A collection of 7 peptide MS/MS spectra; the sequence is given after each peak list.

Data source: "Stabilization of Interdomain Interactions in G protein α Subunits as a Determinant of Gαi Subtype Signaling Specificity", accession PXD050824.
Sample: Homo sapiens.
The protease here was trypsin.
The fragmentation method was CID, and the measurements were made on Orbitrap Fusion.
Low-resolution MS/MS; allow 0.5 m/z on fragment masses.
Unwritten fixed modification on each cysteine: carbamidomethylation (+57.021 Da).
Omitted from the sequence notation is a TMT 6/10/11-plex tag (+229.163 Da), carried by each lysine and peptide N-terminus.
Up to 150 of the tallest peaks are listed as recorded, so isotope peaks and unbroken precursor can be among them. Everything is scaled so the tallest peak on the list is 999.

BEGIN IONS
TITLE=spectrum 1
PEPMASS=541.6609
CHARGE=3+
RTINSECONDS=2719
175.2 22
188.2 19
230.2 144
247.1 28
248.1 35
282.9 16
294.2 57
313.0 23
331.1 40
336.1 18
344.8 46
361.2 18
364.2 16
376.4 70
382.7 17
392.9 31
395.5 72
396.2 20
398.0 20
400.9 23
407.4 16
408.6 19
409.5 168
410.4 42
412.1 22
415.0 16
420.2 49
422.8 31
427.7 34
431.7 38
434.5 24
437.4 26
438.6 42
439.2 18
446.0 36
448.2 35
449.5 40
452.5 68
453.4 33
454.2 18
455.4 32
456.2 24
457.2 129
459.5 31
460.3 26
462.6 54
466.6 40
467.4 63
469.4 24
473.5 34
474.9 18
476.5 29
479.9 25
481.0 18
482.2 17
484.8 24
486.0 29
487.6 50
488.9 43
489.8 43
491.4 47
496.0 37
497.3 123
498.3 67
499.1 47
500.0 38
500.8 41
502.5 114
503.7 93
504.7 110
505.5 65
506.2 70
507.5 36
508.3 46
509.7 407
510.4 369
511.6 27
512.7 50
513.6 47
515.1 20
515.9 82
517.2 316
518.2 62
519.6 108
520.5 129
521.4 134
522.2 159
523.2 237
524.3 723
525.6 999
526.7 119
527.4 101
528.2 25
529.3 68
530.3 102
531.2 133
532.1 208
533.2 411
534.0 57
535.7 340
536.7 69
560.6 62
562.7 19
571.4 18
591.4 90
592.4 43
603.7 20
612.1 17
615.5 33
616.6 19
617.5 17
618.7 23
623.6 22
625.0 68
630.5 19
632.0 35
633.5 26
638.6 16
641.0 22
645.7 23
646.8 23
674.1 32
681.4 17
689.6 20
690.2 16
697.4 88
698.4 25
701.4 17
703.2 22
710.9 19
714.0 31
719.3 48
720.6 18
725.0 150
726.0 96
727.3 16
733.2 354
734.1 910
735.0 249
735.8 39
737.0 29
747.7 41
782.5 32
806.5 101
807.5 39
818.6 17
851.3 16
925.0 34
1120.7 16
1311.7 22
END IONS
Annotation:
  591.4 y3 +SQK
  719.3 y4 +Q
  806.5 y5 +S
  409.5 b3^2 +KTE
  517.2 b5^2 +SQ
  535.7 precursor-18^3
  592.4 y3+i
  807.5 y5+i
Plausible peptides:
1. KTESQSQK (confidence 0.98)
Calculated mass: 1621.9608 Da
Backbone bonds with an ion: 3 of 7
Observed mass: 1621.961 Da
Order not shown by the fragments: K1-E3, S6-K8

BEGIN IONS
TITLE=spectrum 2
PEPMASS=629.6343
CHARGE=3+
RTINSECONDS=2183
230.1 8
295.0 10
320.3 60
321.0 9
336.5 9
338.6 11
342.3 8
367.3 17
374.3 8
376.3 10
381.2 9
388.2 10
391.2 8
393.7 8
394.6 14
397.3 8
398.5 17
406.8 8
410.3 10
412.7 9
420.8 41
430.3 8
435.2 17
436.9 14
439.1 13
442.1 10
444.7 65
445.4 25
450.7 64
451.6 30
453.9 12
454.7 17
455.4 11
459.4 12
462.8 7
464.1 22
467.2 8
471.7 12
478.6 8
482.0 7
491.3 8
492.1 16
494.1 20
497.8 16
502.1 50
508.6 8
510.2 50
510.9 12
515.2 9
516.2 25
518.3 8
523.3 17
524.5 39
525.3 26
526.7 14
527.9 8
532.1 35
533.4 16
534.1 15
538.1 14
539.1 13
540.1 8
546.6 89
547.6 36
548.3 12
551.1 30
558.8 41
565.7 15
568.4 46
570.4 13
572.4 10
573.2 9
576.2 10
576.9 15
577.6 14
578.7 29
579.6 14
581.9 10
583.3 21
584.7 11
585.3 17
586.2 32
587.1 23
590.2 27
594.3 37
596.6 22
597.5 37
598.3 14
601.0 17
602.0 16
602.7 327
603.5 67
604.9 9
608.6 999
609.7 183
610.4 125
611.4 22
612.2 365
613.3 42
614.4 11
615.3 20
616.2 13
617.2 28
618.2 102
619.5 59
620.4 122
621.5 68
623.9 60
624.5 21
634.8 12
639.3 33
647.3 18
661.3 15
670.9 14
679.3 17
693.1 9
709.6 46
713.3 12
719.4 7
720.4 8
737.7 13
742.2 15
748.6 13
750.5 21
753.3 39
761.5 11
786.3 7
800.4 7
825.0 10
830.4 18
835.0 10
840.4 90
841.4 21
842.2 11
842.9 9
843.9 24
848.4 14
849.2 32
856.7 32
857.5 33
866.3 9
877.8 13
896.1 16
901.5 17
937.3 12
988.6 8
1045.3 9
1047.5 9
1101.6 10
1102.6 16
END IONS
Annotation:
  502.1 y4
  753.3 y6 +NH
  840.4 y7 +S
  420.8 y7^2
  841.4 y7+i
Plausible peptides:
1. HSANM(ox)NFSNHNNVR (confidence 0.90)
Calculated mass: 1885.8805 Da
Backbone bonds with an ion: 3 of 13
Observed mass: 1885.881 Da
Order not shown by the fragments: H1-F7, N9-H10, N11-R14

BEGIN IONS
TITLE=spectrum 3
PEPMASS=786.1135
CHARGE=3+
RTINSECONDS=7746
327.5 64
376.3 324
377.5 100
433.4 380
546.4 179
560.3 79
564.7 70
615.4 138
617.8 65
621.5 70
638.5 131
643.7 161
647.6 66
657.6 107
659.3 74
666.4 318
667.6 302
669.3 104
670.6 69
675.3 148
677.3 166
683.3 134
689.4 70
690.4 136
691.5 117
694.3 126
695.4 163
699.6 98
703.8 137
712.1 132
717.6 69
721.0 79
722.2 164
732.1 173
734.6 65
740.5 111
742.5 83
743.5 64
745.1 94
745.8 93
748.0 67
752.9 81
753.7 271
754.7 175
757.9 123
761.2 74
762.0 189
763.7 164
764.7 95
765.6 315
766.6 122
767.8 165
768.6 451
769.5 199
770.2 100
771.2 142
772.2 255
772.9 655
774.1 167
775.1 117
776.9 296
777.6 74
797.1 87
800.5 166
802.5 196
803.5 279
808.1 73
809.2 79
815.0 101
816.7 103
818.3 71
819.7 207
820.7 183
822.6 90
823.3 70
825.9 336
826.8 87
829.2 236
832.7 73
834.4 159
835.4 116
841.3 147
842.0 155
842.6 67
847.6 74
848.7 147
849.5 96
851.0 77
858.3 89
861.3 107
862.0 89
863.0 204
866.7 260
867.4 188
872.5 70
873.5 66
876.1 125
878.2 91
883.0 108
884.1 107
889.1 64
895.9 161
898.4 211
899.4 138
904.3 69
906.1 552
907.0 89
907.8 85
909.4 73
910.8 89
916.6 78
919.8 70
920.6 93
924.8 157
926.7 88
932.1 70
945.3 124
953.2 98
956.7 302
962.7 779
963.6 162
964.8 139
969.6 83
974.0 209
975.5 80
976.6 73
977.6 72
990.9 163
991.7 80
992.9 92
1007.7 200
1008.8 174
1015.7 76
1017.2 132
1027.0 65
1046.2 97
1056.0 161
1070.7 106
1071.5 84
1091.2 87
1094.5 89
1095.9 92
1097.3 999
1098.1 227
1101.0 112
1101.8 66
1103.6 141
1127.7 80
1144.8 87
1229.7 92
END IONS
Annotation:
  376.3 y1 +K
  433.4 y2 +G
  546.4 y3 +L
  803.5 y5 +QE
  916.6 y6 +L
  1229.7 y9 +PSE
  615.4 y9^2
  717.6 y11^2 +FG
  802.5 y13^2 +IG
  866.7 b6
  1070.7 b8 +GF
  1127.7 b9 +G
  721.0 b12^2 +PSE
  777.6 b13^2 +L
  906.1 b15^2 +QE
  962.7 b16^2 +L
  768.6 b13-18^2
  1071.5 b8+i
Plausible peptides:
1. SHTVVIGFGPSELQELGK (confidence 0.99)
Calculated mass: 2355.3204 Da
Backbone bonds with an ion: 10 of 17
Observed mass: 2355.319 Da
Order not shown by the fragments: S1-V5, P10-E12, Q14-E15

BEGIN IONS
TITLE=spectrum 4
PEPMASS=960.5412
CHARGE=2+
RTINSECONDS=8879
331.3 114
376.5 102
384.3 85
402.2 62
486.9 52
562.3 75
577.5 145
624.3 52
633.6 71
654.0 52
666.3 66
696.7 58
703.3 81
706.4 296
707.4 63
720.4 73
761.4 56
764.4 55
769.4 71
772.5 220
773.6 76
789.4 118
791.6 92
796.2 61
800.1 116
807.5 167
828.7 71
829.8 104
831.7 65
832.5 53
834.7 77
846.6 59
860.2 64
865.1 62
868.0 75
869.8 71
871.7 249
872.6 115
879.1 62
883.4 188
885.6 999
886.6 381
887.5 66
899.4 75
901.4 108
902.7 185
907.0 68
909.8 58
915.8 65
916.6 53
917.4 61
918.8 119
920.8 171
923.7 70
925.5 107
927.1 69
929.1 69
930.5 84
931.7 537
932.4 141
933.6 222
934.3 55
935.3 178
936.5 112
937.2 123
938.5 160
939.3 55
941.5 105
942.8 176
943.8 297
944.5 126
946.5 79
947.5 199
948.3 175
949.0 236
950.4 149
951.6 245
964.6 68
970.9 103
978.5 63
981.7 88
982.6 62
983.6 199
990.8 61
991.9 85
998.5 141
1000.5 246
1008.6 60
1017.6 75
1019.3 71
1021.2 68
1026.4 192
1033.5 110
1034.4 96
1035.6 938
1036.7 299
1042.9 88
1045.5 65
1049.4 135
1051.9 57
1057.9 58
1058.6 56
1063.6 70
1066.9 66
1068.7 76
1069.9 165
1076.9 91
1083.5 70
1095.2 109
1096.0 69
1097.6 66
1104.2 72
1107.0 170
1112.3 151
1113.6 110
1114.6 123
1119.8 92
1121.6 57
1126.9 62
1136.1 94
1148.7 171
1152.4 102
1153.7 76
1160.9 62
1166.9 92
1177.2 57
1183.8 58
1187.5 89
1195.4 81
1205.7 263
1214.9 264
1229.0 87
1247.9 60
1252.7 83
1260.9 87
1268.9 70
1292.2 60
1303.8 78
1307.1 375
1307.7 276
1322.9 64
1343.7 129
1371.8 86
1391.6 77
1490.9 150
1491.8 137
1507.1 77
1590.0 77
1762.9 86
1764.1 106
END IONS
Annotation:
  772.5 y6
  885.6 y7 +I
  1000.5 y8 +D
  1113.6 y9 +L
  1343.7 y11 +ET
  1490.9 y12 +F
  1590.0 y13 +V
  331.3 b1 +T
  577.5 b3 +VF
  706.4 b4 +E
  807.5 b5 +T
  1035.6 b7 +LD
  1148.7 b8 +I
  1205.7 b9 +G
  983.6 y8-17
  789.4 b5-18
  1017.6 b7-18
  951.6 precursor-18^2
  707.4 b4+i
  773.6 y6+i
  886.6 y7+i
  1036.7 b7+i
  1491.8 y12+i
Plausible peptides:
1. TVFETLDIGWQLLR (confidence 0.99)
Calculated mass: 1919.0719 Da
Backbone bonds with an ion: 9 of 13
Observed mass: 1919.068 Da
Order not shown by the fragments: W10-R14

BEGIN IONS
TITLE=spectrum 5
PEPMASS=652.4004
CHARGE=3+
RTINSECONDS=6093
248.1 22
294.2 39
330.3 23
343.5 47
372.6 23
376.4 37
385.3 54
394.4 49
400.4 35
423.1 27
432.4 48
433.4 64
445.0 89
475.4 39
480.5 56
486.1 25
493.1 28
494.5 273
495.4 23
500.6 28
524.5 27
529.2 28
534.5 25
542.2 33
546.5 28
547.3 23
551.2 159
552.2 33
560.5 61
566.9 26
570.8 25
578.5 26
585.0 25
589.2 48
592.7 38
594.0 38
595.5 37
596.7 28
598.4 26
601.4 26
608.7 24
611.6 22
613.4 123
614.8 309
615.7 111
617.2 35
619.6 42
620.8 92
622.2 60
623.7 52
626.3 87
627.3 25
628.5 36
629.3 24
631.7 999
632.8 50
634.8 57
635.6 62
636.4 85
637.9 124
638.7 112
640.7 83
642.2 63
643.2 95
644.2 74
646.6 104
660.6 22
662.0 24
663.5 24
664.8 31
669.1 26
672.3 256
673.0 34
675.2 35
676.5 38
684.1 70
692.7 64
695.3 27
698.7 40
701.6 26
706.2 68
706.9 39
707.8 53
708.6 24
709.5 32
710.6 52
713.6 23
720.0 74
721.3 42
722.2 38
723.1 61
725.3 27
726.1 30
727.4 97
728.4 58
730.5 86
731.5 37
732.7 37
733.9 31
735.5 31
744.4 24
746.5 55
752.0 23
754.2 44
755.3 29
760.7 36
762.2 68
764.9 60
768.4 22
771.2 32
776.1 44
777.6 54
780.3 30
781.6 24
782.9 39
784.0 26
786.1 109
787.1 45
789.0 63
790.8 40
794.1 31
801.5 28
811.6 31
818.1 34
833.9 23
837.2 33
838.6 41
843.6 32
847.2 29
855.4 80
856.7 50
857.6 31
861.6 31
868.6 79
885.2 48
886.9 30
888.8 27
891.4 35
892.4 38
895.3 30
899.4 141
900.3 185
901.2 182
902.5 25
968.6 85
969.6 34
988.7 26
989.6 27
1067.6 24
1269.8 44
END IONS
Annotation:
  385.3 y3 +PIR
  613.4 y5 +PM
  727.4 y6 +N
  855.4 y7 +Q
  968.6 y8 +I
  1067.6 y9 +V
  1269.8 y11 +TT
  445.0 b4^2
  494.5 b5^2 +V
  551.2 b6^2 +I
  614.8 b7^2 +Q
  672.3 b8^2 +N
  786.1 b10^2 +PM
  626.3 y11-18^2
  646.6 precursor-18^3
  728.4 y6+i
Plausible peptides:
1. KVTTVIQNPMPIR (confidence 0.99)
Calculated mass: 1954.1803 Da
Backbone bonds with an ion: 7 of 12
Observed mass: 1954.179 Da
Order not shown by the fragments: K1-V2, P9-M10, P11-R13

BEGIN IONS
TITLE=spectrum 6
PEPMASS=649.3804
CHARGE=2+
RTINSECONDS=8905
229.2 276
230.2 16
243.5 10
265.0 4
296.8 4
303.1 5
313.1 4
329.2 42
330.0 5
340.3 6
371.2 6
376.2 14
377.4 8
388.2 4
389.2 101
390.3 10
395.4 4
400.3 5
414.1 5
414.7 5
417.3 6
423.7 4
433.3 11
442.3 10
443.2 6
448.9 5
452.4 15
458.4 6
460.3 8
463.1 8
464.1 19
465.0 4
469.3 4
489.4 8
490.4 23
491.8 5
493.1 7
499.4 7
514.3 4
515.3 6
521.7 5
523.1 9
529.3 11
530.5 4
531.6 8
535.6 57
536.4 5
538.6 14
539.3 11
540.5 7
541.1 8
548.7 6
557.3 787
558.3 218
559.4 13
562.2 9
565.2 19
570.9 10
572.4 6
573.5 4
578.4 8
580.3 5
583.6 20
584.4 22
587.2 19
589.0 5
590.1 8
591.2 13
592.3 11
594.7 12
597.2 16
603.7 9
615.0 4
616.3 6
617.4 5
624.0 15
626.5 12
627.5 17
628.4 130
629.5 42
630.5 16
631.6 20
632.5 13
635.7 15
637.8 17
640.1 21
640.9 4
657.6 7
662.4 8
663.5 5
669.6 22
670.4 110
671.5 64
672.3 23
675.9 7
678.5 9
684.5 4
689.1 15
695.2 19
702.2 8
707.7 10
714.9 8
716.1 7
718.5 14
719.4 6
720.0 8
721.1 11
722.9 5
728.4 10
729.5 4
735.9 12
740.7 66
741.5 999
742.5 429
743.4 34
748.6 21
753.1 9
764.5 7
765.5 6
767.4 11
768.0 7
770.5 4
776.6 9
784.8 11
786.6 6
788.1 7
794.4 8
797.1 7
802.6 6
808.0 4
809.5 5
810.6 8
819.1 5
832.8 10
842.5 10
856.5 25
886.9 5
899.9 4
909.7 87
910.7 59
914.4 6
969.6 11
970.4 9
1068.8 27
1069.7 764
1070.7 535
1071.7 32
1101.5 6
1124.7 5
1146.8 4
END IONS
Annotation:
  229.2 y2 +PL
  389.2 y3 +C
  557.3 y5 +PA
  670.4 y6 +I
  856.5 y7 +W
  329.2 b1 +V
  628.4 b3 +LW
  741.5 b4 +I
  909.7 b6 +PA
  1069.7 b7 +C
  390.3 y3+i
  558.3 y5+i
  629.5 b3+i
  742.5 b4+i
  910.7 b6+i
  1070.7 b7+i
Plausible peptides:
1. VLWIPACPL (confidence 0.99)
Calculated mass: 1296.7467 Da
Backbone bonds with an ion: 6 of 8
Observed mass: 1296.746 Da
Order not shown by the fragments: P5-A6, P8-L9

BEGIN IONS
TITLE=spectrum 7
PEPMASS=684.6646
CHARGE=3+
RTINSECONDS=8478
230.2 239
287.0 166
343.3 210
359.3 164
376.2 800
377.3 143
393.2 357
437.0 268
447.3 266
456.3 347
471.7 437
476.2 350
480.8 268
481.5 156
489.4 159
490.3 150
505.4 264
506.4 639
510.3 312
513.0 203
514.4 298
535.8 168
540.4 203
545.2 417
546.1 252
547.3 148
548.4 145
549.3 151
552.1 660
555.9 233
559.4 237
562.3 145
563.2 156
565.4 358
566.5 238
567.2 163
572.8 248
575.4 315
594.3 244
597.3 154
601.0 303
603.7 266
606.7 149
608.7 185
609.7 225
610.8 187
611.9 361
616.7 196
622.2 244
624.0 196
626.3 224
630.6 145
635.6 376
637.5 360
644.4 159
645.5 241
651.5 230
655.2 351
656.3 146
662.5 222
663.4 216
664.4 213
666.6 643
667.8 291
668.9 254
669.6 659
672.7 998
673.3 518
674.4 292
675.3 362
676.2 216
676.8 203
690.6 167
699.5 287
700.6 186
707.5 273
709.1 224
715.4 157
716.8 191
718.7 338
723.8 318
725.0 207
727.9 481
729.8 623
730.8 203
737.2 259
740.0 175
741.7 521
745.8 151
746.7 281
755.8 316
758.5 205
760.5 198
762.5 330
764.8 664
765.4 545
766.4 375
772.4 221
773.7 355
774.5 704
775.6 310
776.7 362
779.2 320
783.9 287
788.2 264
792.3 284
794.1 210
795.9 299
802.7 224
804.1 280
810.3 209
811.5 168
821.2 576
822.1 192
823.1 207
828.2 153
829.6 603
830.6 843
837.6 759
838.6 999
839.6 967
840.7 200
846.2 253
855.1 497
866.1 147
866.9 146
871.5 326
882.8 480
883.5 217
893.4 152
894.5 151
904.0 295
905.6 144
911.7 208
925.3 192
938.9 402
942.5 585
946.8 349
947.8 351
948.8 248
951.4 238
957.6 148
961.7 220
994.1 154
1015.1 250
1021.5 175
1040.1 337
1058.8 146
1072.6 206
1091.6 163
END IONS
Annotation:
  506.4 y4
  837.6 y7 +DDT
  476.2 y8^2 +L
  555.9 y9^2 +C
  540.4 b2 +YF
  829.6 b4 +CE
  942.5 b5 +L
  723.8 b9^2
  904.0 b12^2 +TLF
  393.2 y3 or b1
  830.6 y13^2 or b11^2
Plausible peptides:
1. YFCELCLDDTLFAR (confidence 0.90)
Calculated mass: 2050.9695 Da
Backbone bonds with an ion: 8 of 13
Observed mass: 2050.972 Da
Order not shown by the fragments: Y1-F2, C3-E4, L11-F12, A13-R14